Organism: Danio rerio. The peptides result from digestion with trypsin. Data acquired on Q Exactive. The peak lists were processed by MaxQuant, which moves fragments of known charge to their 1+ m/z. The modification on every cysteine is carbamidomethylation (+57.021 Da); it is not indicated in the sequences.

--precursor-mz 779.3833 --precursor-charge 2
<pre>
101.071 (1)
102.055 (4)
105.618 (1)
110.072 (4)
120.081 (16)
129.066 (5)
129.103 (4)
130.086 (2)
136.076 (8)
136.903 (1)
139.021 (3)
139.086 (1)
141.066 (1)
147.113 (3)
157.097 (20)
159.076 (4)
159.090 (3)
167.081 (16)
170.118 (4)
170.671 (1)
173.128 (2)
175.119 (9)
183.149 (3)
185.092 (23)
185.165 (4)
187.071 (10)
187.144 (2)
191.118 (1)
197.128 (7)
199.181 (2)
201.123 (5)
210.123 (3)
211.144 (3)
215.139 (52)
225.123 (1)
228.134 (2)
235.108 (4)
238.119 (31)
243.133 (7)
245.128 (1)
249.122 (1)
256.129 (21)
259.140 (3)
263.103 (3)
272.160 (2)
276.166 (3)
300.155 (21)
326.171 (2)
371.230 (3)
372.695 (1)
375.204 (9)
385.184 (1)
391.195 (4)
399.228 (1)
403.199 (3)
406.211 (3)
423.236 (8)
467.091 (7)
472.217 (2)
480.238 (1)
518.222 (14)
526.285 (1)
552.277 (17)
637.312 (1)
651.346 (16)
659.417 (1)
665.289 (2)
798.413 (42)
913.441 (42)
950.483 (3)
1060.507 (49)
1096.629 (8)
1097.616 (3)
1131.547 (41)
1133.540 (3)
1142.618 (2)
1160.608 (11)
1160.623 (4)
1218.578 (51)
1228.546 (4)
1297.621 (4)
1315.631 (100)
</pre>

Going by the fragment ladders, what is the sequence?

Precursor: m/z 779.3833; charge: 2+; neutral mass: 1556.752 Da.

Beginning at water plus a proton (19.018), read the y ions from the C-terminus:
y1 175.119: +156.101 = R
y2 276.166: +101.047 = T
y3 423.236: +147.070 = F
y4 552.277: +129.041 = E
y5 651.346: +99.069 = V
y6 798.413: +147.067 = F
y7 913.441: +115.028 = D
y8 1060.507: +147.066 = F
y9 1131.547: +71.040 = A
y10 1218.578: +87.031 = S
y11 1315.631: +97.053 = P
Gap between the last y ion and the whole peptide (MH+): 242.13 = a gap consistent with E + L/I, or K + N

So far the sequence reads <gap 242.13>PSAFDFVEFTR, with masses in place of the unread parts.

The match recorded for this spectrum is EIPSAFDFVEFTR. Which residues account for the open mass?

Gap 242.13 -> EI (242.127)
Peptide mass: 1556.751 Da (calculated).

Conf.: secure
Peak annotations: 1315.631 = y11, 215.139 = a2, 1218.578 = y10, 1060.507 = y8, 913.441 = y7, 798.413 = y6, 1131.547 = y9, 238.119 = int(PSA-H2O), 185.092 = int(PS), 256.129 = int(PSA), 157.097 = int(PS-CO), 552.277 = y4, 120.081 = immonium F, 167.081 = int(PS-H2O), 651.346 = y5, 518.222 = int(PSAFD), 175.119 = y1, 423.236 = y3, 243.133 = b2, 159.076 = int(SA), 1297.621 = y11-H2O, 235.108 = int(FD-CO), 391.195 = y6-NH3++, 102.055 = a1, 263.103 = int(FD), 183.149 = int(IP-CO), 406.211 = y3-NH3, 259.140 = y2-NH3, 276.166 = y2, 403.199 = int(PSAF), 211.144 = int(IP), 665.289 = int(PSAFDF), 141.066 = int(SA-H2O), 225.123 = b2-H2O, 249.122 = int(FT)